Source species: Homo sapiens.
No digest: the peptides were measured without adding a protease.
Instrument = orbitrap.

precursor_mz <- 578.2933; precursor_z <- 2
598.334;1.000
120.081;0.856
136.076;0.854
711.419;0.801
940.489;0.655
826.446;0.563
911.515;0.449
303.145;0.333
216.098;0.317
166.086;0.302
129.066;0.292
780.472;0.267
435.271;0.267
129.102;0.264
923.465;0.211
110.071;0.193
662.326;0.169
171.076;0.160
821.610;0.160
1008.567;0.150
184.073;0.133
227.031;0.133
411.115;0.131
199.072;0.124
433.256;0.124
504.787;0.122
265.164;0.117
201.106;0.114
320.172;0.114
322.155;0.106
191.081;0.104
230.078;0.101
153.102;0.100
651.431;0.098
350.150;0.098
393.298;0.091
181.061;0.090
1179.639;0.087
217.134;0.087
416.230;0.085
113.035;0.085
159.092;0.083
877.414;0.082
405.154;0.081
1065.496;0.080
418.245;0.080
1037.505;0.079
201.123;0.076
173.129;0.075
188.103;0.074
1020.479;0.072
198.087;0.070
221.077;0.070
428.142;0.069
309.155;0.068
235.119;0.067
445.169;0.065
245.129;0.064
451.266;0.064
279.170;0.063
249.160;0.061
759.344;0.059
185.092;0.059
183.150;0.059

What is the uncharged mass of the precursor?
1154.572 Da, obtained as 2 × (m/z − 1.00728).

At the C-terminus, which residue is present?
F (phenylalanine).

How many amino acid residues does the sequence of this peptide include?
Its length is 9 residues.

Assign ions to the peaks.
y(1)+ +F	166.086
y(2)+ +I	279.170
y(3)+ +R	435.271
y(4)+ +Y	598.334
y(5)+ +L	711.419
y(6)+ +D	826.446
y(7)+ +N	940.489
b(2)+ +TN	216.098
b(4)+ +ND	445.169
b(7)+ +LYR	877.414
y(3)-NH3+	418.245
y(7)-NH3+	923.465
y(8)-NH3+	1037.505
b(2)-H2O+	198.087
b(2)-NH3+	199.072
b(4)-NH3+	428.142
a(2)+	188.103
int. ND	230.078
int. YR	320.172
int. LYR	433.256
imm F	120.081
imm Y	136.076

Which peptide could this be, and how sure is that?
TNNDLYRIF - 0.99

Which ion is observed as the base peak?
It is y(4)+ at m/z 598.334: the last 4 residues (YRIF), charge 1+.

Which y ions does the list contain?
y1, y2, y3, y4, y5, y6 and y7.

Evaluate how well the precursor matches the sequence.
The computed m/z is 578.2933; the error is therefore 0.0 ppm.

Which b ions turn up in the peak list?
b2, b4 and b7.